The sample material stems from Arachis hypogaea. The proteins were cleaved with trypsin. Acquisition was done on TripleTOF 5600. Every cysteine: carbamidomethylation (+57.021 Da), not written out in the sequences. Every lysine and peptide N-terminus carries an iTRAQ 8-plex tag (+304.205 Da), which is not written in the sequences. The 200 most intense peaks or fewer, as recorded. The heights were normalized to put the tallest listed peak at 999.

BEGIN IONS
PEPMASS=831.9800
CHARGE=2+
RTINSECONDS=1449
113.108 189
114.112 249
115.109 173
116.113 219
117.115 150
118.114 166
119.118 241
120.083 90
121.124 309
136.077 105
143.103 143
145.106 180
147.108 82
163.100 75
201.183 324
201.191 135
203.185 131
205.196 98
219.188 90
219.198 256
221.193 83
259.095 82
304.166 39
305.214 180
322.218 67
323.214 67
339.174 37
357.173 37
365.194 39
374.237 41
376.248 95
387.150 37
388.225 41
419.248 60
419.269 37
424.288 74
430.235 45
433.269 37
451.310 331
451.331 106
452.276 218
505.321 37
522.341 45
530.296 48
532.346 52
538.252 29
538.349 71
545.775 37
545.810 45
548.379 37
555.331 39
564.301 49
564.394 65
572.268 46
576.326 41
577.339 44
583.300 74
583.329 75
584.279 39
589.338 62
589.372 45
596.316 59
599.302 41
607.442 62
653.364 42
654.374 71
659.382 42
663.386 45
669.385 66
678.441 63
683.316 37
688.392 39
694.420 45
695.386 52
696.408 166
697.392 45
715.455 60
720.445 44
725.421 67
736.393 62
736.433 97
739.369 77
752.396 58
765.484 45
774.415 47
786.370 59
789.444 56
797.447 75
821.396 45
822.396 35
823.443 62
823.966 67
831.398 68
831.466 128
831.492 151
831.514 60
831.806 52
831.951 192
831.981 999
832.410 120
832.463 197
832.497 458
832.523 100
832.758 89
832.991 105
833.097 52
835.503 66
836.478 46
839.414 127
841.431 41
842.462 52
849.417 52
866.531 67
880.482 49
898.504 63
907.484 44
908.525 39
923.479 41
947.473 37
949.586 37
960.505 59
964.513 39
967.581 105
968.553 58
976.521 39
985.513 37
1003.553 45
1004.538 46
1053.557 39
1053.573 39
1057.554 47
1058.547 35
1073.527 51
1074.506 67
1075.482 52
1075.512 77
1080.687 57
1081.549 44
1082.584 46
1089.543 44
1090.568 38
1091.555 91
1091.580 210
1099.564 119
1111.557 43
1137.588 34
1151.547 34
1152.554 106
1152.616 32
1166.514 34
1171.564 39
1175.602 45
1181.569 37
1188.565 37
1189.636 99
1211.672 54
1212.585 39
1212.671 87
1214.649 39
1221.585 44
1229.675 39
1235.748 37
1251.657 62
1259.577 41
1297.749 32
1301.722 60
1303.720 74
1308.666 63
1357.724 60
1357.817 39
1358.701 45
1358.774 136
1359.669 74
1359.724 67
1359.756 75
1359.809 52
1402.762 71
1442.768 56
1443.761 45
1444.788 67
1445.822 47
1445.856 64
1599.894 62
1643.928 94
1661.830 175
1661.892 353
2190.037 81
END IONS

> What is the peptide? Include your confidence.
FMITTSNIK [99%]

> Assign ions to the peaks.
113.108 (tag reporter) | 114.112 (tag reporter) | 115.109 (tag reporter) | 116.113 (tag reporter) | 117.115 (tag reporter) | 118.114 (tag reporter) | 119.118 (tag reporter) | 305.214 (intact tag) | 374.237 (y4-H2O++) | 424.288 (a1+) | 451.310 (y1+) | 452.276 (b1+) | 555.331 (a2+) | 564.394 (y2+) | 583.329 (b2+) | 678.441 (y3+) | 696.408 (b3+) | 765.484 (y4+) | 797.447 (b4+) | 866.531 (y5+) | 880.482 (b5-H2O+) | 898.504 (b5+) | 967.581 (y6+) | 985.513 (b6+) | 1081.549 (b7-H2O+) | 1099.564 (b7+) | 1211.672 (y8+) | 1212.671 (b8+)

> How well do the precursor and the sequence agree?
We calculate m/z 831.9891, so the error is -10.9 ppm.

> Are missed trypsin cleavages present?
Count: 0.